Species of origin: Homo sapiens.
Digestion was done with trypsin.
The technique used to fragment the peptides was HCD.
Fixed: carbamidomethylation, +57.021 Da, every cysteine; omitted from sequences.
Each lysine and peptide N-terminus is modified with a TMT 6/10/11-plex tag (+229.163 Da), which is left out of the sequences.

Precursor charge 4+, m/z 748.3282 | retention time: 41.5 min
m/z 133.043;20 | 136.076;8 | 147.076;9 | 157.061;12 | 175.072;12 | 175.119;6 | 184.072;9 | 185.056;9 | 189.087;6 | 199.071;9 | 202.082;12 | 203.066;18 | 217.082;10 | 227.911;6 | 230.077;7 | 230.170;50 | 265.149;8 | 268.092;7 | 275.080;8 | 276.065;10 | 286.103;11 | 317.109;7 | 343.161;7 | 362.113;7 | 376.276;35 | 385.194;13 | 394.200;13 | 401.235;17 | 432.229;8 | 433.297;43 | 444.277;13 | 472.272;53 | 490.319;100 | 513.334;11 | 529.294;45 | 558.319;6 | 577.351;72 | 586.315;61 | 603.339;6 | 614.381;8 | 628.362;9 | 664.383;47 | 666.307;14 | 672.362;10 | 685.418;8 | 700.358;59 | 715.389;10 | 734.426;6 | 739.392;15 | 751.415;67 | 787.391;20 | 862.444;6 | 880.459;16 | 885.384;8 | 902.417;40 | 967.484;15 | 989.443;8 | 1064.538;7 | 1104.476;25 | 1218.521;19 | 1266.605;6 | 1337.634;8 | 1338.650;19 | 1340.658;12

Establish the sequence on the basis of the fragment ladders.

Precursor: m/z 748.3282; charge: 4+; neutral mass: 2989.284 Da.

y series, read from the C-terminus, starting from water plus a proton (19.018):
y1 376.276: +357.258 = K(+229.16)
y2 433.297: +57.021 = G
y3 490.319: +57.022 = G
y4 577.351: +87.032 = S
y5 664.383: +87.032 = S
y6 751.415: +87.032 = S
y7 880.459: +129.044 = E
y8 967.484: +87.025 = S
Difference between MH+ and the last y ion: 2022.81 = a stretch of undetermined residues

b ions: N-terminus first, starting mass one proton (1.007):
b 401.235: +400.228 = a gap that may be G + N, after taking off the terminal +229.16 (this step gives no order)
b 472.272: +71.037 = A
b 529.294: +57.022 = G
b 586.315: +57.021 = G
b 700.358: +114.043 = N
b 787.391: +87.033 = S
b 902.417: +115.026 = D
b 989.443: +87.026 = S
b 1104.476: +115.033 = D
b 1218.521: +114.045 = N

Across the two ladders, b 1218.521 to the complement of y 967.484: 805.29 = a stretch of undetermined residues

Combined: [400.228]AGGNSDSDN[805.29]SESSSGGK. These steps give only the mass of each gap.

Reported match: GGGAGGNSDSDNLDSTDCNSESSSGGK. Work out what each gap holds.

[TMT6plex]-GGG weighs 400.227, for the gap of 400.228.
LDSTDC[Carbamidomethyl]N weighs 805.291, for the gap of 805.29.
Peptide mass: 2989.284 Da (calculated).

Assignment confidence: 99%
Identified fragments: y1 (376.28); y2 (433.30); y3 (490.32); y4 (577.35); y5 (664.38); y6 (751.42); y7 (880.46); y8 (967.48); b3 (401.24); b4 (472.27); b5 (529.29); b6 (586.32); b7 (700.36); b8 (787.39); b9 (902.42); b10 (989.44); b11 (1104.48); b12 (1218.52); y7-H2O (862.44); b9-NH3 (885.38); a4 (444.28); a6 (558.32); a7 (672.36); internal SS-CO (147.08); internal SS-H2O (157.06); internal SS (175.07); internal NS-H2O (184.07); internal SD-H2O (185.06); internal ST (189.09); internal TD-H2O (199.07); internal NS (202.08); internal SD (203.07); internal TD (217.08); internal DN (230.08); internal CN (275.08); internal DC (276.07); internal NSD (317.11); internal DNL (343.16); internal CNS (362.11); Imm-C(cam) (133.04); intact tag (230.17)